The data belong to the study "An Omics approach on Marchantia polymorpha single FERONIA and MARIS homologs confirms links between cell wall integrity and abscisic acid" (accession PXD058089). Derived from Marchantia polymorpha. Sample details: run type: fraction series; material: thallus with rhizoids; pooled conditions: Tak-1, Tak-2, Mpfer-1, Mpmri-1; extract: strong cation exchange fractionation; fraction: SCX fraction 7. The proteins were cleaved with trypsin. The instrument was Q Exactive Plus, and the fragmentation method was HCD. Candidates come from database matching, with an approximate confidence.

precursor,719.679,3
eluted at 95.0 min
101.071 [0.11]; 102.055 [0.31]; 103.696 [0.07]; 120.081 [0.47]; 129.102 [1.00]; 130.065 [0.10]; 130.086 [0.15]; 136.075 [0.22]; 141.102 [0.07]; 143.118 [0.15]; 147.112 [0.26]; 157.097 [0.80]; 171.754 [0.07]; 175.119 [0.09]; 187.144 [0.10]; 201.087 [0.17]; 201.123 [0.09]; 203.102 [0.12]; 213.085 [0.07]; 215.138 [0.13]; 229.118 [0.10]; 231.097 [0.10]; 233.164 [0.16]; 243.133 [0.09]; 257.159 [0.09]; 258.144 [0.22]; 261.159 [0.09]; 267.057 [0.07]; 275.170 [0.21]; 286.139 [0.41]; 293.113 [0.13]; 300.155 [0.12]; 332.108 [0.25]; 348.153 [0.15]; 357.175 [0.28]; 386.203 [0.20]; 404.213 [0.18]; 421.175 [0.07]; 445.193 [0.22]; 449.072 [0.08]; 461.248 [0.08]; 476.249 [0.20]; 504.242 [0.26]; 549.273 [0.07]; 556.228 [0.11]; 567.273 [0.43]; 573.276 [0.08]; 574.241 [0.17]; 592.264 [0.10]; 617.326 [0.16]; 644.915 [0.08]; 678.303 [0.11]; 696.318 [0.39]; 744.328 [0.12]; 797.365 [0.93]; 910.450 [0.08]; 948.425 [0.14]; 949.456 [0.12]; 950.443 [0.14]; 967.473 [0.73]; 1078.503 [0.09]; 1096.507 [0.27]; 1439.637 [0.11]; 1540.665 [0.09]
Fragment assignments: 147.112 y1, 275.170 y2, 404.213 y3, 567.273 y4, 696.318 y5, 797.365 y6, 910.450 y7, 967.473 y8, 1096.507 y9, 1439.637 y12, 157.097 b2, 286.139 b3, 357.175 b4, 504.242 b5, 617.326 b6, 948.425 b9, 130.086 y1-NH3, 257.159 y2-H2O, 386.203 y3-H2O, 678.303 y5-H2O, 949.456 y8-H2O, 950.443 y8-NH3, 1078.503 y9-H2O, 129.102 a2, 258.144 a3, 476.249 a5, 187.144 internal IT-CO, 201.087 internal EA, 201.123 internal VE-CO, 203.102 internal TE-CO, 213.085 internal TE-H2O, 215.138 internal IT, 229.118 internal VE, 231.097 internal TE, 233.164 internal FI-CO, 243.133 internal LE, 261.159 internal FI, 293.113 internal EY, 300.155 internal VEA, 332.108 internal TDD, 348.153 internal EAF, 445.193 internal ITDD, 101.071 imm. Q, 102.055 imm. E, 120.081 imm. F, 136.075 imm. Y
Matches: {"GVEAFITDDLEGLTEYEQK": "99%"}
Chemical formula: C95H145N21O36 | Cleavages seen: 16 of 18 | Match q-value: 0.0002